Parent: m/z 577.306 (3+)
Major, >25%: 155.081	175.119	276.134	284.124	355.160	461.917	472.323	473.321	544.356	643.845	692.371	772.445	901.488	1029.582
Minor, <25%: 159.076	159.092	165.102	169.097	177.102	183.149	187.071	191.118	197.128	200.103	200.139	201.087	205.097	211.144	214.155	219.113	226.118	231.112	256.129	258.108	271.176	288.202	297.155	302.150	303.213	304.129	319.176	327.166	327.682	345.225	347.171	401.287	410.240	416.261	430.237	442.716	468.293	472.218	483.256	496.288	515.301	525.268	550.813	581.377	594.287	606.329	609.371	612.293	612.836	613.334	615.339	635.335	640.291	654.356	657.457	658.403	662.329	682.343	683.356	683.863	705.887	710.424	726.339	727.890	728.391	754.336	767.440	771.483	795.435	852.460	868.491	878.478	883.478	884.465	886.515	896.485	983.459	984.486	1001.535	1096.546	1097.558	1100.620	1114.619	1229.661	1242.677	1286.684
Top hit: AGFAPGEAKENWAILR
ID confidence: near certain
Calculated mass: 1728.8948 Da | Matched intensity: 61% | Bond coverage: 13 of 15 | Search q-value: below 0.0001 | Protein: NADH-quinone oxidoreductase (nuoG, Q5LPS5) | Protein positions: 568-583 | Species: Ruegeria pomeroyi | Observed mass: 1728.896 Da
Interpreted peaks: 155.08 int(PG) | 159.09 Imm-W | 169.10 int(AP) | 175.12 y1+ | 177.10 int(GF-CO) | 191.12 int(FA-CO) | 200.14 int(AK) | 201.09 int(EA) | 205.10 int(GF) | 219.11 int(FA) | 226.12 int(APG) | 258.11 int(GEA) | 271.18 y2-NH3+ | 276.13 b3+ | 284.12 int(PGE) | 288.20 y2+ | 319.18 a4+ | 347.17 b4+ | 355.16 int(APGE) | 401.29 y3+ | 472.32 y4+ | 483.26 int(PGEAK) | 550.81 y9++ | 606.33 y10-H2O++ | 615.34 y10++ | 635.34 y11-NH3++ | 643.85 y11++ | 658.40 y5+ | 683.86 y12-NH3++ | 692.37 y12++ | 727.89 y13++ | 728.39 y13++ 13C | 772.45 y6+ | 883.48 y7-H2O+ | 884.47 y7-NH3+ | 901.49 y7+ | 1029.58 y8+ | 1100.62 y9+ | 1229.66 y10+ | 1286.68 y11+
Likely also present: ADERPLLTPAQIDDNIAGIRK/4 at m/z 577.32, with 187.07 b2+ | 303.21 y2+ | 473.32 y4+ | 544.36 y5+ | 771.48 y7+ | 795.44 b7+ | 886.52 y8+ | 896.49 b8+ | 1001.54 y9+ | 1114.62 y10+ | 1242.68 y11+

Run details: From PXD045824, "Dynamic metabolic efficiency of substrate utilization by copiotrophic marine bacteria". Species listed for the study: Alteromonas macleodii and Ruegeria pomeroyi DSS-3. The sample: strain: DSS-3; material: cells; medium: acetate. The digest was prepared with trypsin. Instrument for these spectra: Orbitrap Fusion.